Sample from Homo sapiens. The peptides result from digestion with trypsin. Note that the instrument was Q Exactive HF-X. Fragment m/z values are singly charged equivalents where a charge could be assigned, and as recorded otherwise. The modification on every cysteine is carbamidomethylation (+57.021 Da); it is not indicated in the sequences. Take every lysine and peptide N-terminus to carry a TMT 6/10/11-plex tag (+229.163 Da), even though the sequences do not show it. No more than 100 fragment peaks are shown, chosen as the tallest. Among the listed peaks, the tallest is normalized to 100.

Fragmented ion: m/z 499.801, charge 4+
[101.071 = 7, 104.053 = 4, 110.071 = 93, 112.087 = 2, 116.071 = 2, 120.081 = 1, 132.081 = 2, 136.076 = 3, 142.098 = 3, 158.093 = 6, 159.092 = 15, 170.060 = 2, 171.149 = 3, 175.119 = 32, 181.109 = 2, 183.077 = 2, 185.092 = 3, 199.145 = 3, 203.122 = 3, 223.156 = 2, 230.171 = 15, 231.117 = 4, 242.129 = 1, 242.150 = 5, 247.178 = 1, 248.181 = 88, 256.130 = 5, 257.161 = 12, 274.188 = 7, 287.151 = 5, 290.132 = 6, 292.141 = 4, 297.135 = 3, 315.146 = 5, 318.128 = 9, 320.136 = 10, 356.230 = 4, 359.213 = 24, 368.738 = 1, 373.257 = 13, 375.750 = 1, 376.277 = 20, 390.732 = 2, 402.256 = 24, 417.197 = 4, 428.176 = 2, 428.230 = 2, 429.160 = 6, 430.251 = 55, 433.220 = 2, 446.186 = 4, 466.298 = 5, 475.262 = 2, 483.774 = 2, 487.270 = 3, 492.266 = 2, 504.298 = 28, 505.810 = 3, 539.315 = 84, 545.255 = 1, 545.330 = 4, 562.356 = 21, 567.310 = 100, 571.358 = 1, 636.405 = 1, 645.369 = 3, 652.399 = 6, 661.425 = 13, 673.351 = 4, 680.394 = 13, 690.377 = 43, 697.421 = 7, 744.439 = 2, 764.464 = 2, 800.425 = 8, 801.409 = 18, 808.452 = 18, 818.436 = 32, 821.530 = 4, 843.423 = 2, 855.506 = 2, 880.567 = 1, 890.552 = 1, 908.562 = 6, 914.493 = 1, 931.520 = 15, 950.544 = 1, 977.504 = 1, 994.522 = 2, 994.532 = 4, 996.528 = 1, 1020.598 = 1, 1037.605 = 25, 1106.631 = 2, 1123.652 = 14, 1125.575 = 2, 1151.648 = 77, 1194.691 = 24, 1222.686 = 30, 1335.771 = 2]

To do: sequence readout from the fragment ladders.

With m/z 499.801 and charge 4+, the precursor has a neutral mass of 1995.175 Da.

y series read C-terminus first; origin at water plus a proton (19.018):
y1 376.277: +357.259 = K(+229.16)
y2 562.356: +186.079 = W
y3 661.425: +99.069 = V
From the last y ion to the whole peptide (MH+): 1334.76 = a gap that this step does not resolve

For the b series, read from the N-terminus and start from a proton (1.007):
b ion 821.530: +820.523 = a gap that this step does not resolve
b ion 908.562: +87.032 = S
b ion 1037.605: +129.043 = E
b ion 1151.648: +114.043 = N
b ion 1222.686: +71.038 = A
b ion 1335.771: +113.085 = L/I
Mass difference, last b ion to MH+ minus H2O: 642.40 = a gap that this step does not resolve

Combined: {820.523}SENALVWK. These steps give only the mass of each gap. L = Leu or Ile.

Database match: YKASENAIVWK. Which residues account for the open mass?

(+229.16)-YK(+229.16)A accounts for the 820.523 gap (calc. 820.521).
Total: 1995.176 Da calculated, 1995.175 Da from the precursor.

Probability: 0.99
What each peak is: 136.076 Y immonium, 159.092 W immonium, 230.171 whole tag, 375.750 b2 2+, 376.277 y1, 545.330 y2-NH3, 562.356 y2, 661.425 y3, 821.530 b3, 880.567 a4, 890.552 b4-H2O, 908.562 b4, 1037.605 b5, 1123.652 a6, 1151.648 b6, 1194.691 a7, 1222.686 b7, 1335.771 b8